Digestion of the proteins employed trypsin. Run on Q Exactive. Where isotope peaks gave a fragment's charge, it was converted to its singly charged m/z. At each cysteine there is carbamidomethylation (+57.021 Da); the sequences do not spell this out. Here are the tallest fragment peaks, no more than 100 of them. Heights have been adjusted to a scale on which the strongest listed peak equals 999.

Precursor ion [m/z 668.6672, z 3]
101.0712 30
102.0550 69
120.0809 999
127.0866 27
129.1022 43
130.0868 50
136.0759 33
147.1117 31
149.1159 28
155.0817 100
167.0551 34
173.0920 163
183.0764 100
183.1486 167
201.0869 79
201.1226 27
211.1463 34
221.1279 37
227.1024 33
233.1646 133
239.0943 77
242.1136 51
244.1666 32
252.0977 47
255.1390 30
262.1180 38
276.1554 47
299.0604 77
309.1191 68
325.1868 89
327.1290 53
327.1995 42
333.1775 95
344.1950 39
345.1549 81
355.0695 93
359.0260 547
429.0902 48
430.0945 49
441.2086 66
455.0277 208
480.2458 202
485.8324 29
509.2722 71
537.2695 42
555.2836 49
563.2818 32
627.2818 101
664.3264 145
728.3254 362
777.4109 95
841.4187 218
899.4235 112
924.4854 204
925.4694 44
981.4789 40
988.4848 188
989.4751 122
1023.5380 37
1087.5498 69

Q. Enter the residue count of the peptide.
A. 18 amino acid residues.

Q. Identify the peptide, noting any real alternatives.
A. EASGPINFTVFLTM[Oxidation]FGEK [0.99]

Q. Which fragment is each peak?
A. 102.0550 a1, 120.0809 immonium F, 127.0866 internal GP-CO, 129.1022 y1-H2O, 130.0868 y1-NH3, 147.1117 y1, 155.0817 internal GP, 173.0920 a2, 183.0764 b2-H2O, 183.1486 internal PI-CO, 201.0869 b2, 201.1226 internal TV, 211.1463 internal PI, 242.1136 internal SGP, 262.1180 internal NF, 276.1554 y2, 325.1868 internal PIN, 327.1290 b4-H2O, 333.1775 y3, 480.2458 y4, 537.2695 b6-H2O, 555.2836 b6, 563.2818 y5-CH4SO, 627.2818 y5, 664.3264 y6-CH4SO, 728.3254 y6, 777.4109 y7-CH4SO, 841.4187 y7, 899.4235 b9-H2O, 924.4854 y8-CH4SO, 988.4848 y8, 1087.5498 y9

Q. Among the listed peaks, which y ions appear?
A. y1, y2, y3, y4, y5, y6, y7, y8 and y9.

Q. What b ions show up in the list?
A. b2 and b6.

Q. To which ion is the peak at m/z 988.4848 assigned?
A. m/z 988.4848: y8, the last 8 residues (FLTMFGEK), charge 1+.

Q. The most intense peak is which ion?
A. The ion immonium F gives the peak at m/z 120.0809; it corresponds to the immonium ion of phenylalanine.